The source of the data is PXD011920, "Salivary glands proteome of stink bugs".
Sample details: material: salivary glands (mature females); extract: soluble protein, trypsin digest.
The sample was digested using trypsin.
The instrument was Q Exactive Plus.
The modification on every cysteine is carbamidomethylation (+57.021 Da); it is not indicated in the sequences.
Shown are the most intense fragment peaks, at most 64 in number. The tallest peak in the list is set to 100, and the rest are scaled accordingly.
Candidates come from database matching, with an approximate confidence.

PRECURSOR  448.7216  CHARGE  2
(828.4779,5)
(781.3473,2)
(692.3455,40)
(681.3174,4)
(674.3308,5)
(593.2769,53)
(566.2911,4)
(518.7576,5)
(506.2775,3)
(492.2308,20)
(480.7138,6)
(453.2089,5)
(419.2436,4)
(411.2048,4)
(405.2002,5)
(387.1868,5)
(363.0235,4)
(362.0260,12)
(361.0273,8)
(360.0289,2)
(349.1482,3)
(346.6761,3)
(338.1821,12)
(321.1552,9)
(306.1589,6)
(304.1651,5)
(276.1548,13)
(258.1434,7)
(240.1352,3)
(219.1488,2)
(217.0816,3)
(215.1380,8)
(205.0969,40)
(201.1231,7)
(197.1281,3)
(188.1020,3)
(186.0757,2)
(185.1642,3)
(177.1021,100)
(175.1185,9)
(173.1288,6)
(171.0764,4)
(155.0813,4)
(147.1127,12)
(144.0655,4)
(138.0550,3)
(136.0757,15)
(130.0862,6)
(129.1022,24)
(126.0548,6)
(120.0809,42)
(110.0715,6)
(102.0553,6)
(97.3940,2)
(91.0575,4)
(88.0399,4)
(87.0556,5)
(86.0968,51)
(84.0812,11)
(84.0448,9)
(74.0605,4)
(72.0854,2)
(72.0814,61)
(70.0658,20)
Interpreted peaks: 147.1127 is y1; 276.1548 is y2; 405.2002 is y3; 492.2308 is y4; 593.2769 is y5; 692.3455 is y6; 346.6761 is y6²⁺; 205.0969 is b2; 304.1651 is b3; 129.1022 is y1-H2O; 130.0862 is y1-NH3; 258.1434 is y2-H2O; 387.1868 is y3-H2O; 674.3308 is y6-H2O; 411.2048 is y7-H2O²⁺; 177.1021 is a2; 173.1288 is VT-CO internal; 201.1231 is VT internal; 217.0816 is SE internal; 72.0814 is immonium V; 74.0605 is immonium T; 84.0448 is immonium E-H2O; 84.0812 is immonium K-NH3; 102.0553 is immonium E; 120.0809 is immonium F
Hits: {"GFVTSEEK": "high, 99%"}
Modifications: none; Matched intensity: 66%; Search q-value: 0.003; Observed mass: 895.429 Da; Order taken from the database: G1-F2